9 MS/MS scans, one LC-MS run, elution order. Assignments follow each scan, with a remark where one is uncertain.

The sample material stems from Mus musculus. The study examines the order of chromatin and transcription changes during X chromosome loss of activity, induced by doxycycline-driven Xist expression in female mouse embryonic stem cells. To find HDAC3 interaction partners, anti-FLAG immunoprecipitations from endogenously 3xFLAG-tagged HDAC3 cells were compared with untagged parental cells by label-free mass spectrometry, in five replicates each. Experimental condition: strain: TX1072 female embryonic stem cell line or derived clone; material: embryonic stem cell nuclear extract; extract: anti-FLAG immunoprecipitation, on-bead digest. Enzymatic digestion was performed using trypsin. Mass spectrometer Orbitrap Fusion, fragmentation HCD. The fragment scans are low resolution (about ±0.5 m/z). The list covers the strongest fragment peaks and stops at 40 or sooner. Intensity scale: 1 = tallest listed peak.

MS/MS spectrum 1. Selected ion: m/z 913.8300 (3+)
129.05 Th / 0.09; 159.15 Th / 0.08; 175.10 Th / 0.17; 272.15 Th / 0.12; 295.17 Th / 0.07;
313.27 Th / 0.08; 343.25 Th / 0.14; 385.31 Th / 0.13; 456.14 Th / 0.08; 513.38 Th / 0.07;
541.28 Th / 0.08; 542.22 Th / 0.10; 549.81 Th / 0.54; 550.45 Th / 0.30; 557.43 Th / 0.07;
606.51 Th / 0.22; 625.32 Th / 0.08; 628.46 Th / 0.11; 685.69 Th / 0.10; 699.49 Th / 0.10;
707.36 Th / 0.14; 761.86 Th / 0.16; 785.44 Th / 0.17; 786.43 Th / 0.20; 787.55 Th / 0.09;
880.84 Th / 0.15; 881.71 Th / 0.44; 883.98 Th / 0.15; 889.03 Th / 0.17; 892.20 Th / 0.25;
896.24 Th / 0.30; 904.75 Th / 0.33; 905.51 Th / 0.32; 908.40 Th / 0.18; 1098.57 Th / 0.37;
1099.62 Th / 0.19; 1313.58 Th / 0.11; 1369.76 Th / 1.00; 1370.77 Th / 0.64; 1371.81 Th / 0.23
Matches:
1. LTDTIAIREQGNGRLVCLLPSNQAR via the M+1 peak - very low
Fragment assignments:
m/z 175.10: y1
m/z 785.44: y7
m/z 1098.57: y20++
m/z 1313.58: y24++
m/z 557.43: y5-H2O
m/z 761.86: y14-H2O++
m/z 685.69: y12++ or b13++
m/z 1369.76: y12 or b13

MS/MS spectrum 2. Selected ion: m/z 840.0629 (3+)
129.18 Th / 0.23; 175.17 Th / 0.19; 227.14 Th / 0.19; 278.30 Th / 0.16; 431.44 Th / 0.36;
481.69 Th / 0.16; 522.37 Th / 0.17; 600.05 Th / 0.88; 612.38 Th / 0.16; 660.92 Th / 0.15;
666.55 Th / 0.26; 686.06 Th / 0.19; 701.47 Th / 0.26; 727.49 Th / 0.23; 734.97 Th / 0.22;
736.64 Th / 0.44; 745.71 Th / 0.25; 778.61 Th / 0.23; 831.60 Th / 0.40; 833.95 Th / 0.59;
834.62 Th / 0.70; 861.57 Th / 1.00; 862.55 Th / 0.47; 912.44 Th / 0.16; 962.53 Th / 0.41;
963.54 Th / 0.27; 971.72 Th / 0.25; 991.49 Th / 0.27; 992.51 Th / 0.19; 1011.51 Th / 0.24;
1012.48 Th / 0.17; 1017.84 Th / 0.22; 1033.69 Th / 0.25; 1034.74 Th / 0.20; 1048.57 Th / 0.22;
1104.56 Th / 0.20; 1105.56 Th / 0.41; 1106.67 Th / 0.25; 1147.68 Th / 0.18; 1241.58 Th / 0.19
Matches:
1. TSECRADTFTEENATPNKSLFR via the M+1 peak - fairly high
Modified residues: none
Fragment assignments:
m/z 175.17: y1
m/z 522.37: y4
m/z 861.57: y7
m/z 431.44: y7++
m/z 962.53: y8
m/z 1033.69: y9
m/z 1147.68: y10
m/z 1011.51: b9
m/z 1241.58: b11
m/z 686.06: b12++
m/z 778.61: b14++
m/z 612.38: b11-H2O++
m/z 833.95: p-H2O+++
m/z 862.55: y7 isotope
m/z 963.54: y8 isotope
m/z 1012.48: b9 isotope
m/z 1034.74: y9 isotope

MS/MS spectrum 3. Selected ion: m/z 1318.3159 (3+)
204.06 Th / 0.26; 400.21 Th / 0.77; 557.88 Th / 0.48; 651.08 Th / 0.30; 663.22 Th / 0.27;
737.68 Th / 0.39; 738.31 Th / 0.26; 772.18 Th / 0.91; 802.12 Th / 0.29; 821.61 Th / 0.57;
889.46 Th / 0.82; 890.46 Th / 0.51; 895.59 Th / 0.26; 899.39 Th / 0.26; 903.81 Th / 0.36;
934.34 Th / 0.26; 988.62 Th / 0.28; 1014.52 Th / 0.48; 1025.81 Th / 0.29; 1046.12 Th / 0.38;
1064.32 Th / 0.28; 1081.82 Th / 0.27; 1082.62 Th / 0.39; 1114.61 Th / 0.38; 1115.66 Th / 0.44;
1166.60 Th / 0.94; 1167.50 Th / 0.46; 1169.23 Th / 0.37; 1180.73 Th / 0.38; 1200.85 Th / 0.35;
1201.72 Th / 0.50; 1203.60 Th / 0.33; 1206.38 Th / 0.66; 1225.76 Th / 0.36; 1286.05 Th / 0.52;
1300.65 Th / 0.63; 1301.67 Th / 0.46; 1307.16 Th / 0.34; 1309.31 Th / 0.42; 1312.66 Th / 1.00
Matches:
1. LLYEIQNRDEQAFPALSSSSVSQSPSQNSNACVPRK via the M+2 peak - very low
2. LLYEIQN(+0.98)RDEQAFPALSSSSVSQSPSQNSNACVPRK via the M+1 peak - very low
3. LLYEIQNRDEQAFPALSSSSVSQ(+0.98)SPSQNSNACVPRK via the M+1 peak - very low
Either deamidation, or the instrument picked a heavier isotope.
Fragment assignments, taking the likeliest candidate:
m/z 400.21: y3
m/z 988.62: y9
m/z 1203.60: y11
m/z 1300.65: y12
m/z 651.08: y12++
m/z 1025.81: y20++
m/z 737.68: b12++
m/z 802.12: y15++ or b13-H2O++
m/z 1081.82: y21++ or b19++
m/z 1301.67: y12 isotope

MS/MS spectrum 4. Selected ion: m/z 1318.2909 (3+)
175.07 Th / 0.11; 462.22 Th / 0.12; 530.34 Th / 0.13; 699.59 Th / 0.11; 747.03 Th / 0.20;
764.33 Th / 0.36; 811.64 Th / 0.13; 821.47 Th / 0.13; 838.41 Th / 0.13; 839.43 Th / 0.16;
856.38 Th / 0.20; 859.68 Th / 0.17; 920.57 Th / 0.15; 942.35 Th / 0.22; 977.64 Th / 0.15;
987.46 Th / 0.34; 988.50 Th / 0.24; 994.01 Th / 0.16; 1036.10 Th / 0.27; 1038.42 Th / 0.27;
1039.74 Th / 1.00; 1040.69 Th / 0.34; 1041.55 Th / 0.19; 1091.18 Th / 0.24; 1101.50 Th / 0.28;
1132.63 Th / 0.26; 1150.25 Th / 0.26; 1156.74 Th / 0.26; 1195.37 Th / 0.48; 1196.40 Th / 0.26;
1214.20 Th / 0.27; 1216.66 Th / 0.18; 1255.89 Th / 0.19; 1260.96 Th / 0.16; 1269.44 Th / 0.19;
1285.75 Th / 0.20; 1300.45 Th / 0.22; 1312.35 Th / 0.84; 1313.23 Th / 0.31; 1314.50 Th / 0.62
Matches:
1. FQDDRVTNGVHQEPNTGSSPGSPTLDIDQ(+0.98)SIEQLNR - very low
2. FQDDRVTN(+0.98)GVHQEPNTGSSPGSPTLDIDQSIEQLNR - very low
3. FQDDRVTNGVHQ(+0.98)EPNTGSSPGSPTLDIDQSIEQLNR - very low
4. FQDDRVTNGVHQEPN(+0.98)TGSSPGSPTLDIDQSIEQLNR - very low
The site of the modification is ambiguous.
Fragment assignments, taking the likeliest candidate:
m/z 175.07: y1
m/z 530.34: y4
m/z 859.68: y7
m/z 1216.66: y10
m/z 1214.20: y23++
m/z 1150.25: y32+++
m/z 1132.63: b10
m/z 699.59: b12++
m/z 764.33: b13++
m/z 1269.44: b11 or y35+++

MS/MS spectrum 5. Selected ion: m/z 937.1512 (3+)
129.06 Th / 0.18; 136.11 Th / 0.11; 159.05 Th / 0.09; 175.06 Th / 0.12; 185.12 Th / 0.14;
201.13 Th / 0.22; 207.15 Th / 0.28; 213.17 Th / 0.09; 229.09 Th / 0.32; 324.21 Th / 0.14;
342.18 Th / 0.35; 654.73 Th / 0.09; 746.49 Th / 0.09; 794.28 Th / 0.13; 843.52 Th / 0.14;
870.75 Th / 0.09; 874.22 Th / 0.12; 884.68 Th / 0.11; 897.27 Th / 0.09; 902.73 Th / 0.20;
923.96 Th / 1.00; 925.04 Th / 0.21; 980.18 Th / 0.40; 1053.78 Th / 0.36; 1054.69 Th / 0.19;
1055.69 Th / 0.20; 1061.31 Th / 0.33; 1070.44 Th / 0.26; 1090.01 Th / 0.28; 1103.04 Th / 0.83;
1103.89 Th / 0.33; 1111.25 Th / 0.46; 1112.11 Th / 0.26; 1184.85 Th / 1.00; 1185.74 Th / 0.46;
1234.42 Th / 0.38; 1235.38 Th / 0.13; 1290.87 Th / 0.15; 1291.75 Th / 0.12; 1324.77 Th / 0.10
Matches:
1. EVLVFDFGSEVYVWHGKEVTLAQR via the M+1 peak - fairly high
Modified residues: none | Protein's organism: Mus musculus
Fragment assignments:
m/z 175.06: y1
m/z 1324.77: y11
m/z 794.28: y13++
m/z 843.52: y14++
m/z 980.18: y17++
m/z 1053.78: y18++
m/z 1184.85: y20++
m/z 1234.42: y21++
m/z 1290.87: y22++
m/z 229.09: b2
m/z 342.18: b3
m/z 1061.31: b18++
m/z 324.21: b3-H2O
m/z 923.96: b16-H2O++
m/z 201.13: a2
m/z 1111.25: y19++ or b19++
m/z 136.11: imm(Y)
m/z 159.05: imm(W)

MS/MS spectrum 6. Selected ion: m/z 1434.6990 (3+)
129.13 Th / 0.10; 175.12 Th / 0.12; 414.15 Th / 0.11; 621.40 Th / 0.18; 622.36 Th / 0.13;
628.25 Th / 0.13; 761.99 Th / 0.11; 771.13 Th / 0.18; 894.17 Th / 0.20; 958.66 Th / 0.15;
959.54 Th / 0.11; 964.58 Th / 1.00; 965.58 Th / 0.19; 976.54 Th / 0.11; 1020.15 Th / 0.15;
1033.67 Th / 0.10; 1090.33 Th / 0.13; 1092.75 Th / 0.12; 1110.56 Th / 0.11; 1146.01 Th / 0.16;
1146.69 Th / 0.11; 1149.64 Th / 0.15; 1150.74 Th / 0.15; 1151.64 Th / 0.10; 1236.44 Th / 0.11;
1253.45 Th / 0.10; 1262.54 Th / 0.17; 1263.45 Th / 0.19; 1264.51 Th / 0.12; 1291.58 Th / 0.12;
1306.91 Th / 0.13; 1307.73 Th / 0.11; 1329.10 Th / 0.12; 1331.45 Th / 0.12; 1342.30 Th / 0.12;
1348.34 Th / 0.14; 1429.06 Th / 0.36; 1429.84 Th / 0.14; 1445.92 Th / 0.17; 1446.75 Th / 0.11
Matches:
1. SSSGLLEWDSKSDALETLGFLNHYQMKNPN(+0.98)GPYPYTLK - very low
2. SSSGLLEWDSKSDALETLGFLNHYQ(+0.98)MKNPNGPYPYTLK - very low
3. SSSGLLEWDSKSDALETLGFLNHYQMKN(+0.98)PNGPYPYTLK - very low
4. SSSGLLEWDSKSDALETLGFLNHYQMKNPNGPYPYTLK via the M+1 peak - very low
Fragment assignments, taking the likeliest candidate:
m/z 621.40: y5
m/z 1150.74: y10
m/z 976.54: y16++
m/z 1033.67: y17++
m/z 1090.33: y18++
m/z 1253.45: y32+++
m/z 175.12: b2
m/z 129.13: y1-H2O
m/z 414.15: b5-H2O
m/z 1429.06: p-H2O+++
m/z 1151.64: y10 isotope

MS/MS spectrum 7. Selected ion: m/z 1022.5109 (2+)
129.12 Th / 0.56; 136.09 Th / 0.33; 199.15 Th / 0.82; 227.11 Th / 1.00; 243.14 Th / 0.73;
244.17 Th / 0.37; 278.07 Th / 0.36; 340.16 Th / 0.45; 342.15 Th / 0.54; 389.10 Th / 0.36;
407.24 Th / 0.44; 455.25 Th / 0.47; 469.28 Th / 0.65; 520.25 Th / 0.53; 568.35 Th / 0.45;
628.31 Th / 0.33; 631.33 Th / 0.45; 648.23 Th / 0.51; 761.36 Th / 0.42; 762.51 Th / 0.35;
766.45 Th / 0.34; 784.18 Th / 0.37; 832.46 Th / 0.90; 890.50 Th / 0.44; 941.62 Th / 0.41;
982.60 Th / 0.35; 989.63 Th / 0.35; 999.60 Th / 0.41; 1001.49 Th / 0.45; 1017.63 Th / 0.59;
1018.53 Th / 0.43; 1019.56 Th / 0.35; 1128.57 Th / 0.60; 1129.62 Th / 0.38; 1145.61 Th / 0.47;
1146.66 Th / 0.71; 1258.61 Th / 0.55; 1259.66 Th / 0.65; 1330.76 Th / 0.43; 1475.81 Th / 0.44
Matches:
1. KNVQASRQESYTEDFIK via the M+1 peak - medium
Fragment assignments:
m/z 407.24: y3
m/z 1259.66: y10
m/z 243.14: b2
m/z 342.15: b3
m/z 628.31: b6
m/z 1128.57: b10
m/z 761.36: b13++
m/z 129.12: y1-H2O
m/z 766.45: b7-H2O
m/z 136.09: imm(Y)
m/z 1129.62: b10 isotope

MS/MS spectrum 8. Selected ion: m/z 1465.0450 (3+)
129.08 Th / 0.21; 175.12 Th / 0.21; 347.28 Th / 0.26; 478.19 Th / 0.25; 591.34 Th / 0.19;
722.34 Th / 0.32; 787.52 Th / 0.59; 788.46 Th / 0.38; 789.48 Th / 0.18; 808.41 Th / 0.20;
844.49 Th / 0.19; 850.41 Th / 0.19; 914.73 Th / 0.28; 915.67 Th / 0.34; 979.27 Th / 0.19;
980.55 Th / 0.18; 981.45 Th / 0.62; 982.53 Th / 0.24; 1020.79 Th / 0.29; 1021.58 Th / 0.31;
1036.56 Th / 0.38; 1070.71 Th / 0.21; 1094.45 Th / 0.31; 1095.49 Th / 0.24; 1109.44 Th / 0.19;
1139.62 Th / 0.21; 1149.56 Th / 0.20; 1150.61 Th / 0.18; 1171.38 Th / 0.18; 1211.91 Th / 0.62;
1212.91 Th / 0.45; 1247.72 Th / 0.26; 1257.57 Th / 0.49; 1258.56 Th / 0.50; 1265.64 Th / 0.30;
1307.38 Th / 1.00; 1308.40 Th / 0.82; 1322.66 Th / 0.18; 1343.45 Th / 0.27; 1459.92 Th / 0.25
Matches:
1. RSDSYQEDIYPMTPGTEPALTPDEWLGGINRDPVLMSLK via the M+1 peak - fairly high
Modified residues: none | Protein's organism: Mus musculus
Fragment assignments:
m/z 347.28: y3
m/z 478.19: y4
m/z 787.52: y7
m/z 914.73: y16++
m/z 1020.79: y18++
m/z 1211.91: y22++
m/z 808.41: y22+++
m/z 981.45: b8
m/z 1094.45: b9
m/z 1257.57: b10
m/z 129.08: a1 or y1-H2O
m/z 591.34: y5 or b5-H2O
m/z 788.46: y7 isotope
m/z 982.53: b8 isotope
m/z 1095.49: b9 isotope

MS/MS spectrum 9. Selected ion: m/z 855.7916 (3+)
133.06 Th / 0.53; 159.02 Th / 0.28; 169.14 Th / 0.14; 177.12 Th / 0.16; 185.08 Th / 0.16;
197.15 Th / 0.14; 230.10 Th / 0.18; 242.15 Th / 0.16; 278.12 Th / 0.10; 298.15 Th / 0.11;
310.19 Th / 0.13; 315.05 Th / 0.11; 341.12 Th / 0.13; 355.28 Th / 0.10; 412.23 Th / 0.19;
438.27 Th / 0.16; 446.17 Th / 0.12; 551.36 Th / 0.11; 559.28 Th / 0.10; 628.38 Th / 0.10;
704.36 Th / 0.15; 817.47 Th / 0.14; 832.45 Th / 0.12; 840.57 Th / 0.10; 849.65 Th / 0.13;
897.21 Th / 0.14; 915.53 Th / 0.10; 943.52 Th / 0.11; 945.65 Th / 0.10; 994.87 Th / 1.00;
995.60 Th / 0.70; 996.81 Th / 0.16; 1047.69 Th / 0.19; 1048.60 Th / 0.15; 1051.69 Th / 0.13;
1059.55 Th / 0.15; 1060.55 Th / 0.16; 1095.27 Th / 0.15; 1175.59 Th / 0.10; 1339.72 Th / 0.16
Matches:
1. TGAFSIPVIQ(+0.98)IVYETLKDQQEGK - very low
2. TGAFSIPVIQIVYETLKDQQEGK via the M+1 peak - very low
Fragment assignments, taking the likeliest candidate:
m/z 704.36: y6
m/z 832.45: y7
m/z 945.65: y8
m/z 1175.59: y10
m/z 840.57: y14++
m/z 897.21: y15++
m/z 994.87: y17++
m/z 1051.69: y18++
m/z 1095.27: y19++
m/z 159.02: b2
m/z 230.10: b3
m/z 446.17: b5-H2O
m/z 559.28: b6-H2O